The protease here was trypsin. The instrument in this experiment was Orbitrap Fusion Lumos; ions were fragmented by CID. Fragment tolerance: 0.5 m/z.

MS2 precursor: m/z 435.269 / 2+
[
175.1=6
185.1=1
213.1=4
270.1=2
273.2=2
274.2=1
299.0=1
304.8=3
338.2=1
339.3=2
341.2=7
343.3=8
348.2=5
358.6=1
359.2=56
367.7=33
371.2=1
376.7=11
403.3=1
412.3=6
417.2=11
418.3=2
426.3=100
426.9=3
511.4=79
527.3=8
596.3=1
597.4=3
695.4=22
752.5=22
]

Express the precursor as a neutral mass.
The neutral mass is 868.523 Da, from (m/z − 1.00728) × 2.

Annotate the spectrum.
175.1,y2 +GV
359.2,y4 +PS
527.3,y6 +PA
343.3,b1 +(+229.16)-I
511.4,b3 +PA
695.4,b5 +PS
752.5,b6 +G
341.2,y4-H2O
426.3,p-H2O²⁺

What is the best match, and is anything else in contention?
(+229.16)-IPAPSGV, 95%

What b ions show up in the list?
b1, b3, b5 and b6.

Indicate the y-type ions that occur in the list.
y2, y4 and y6.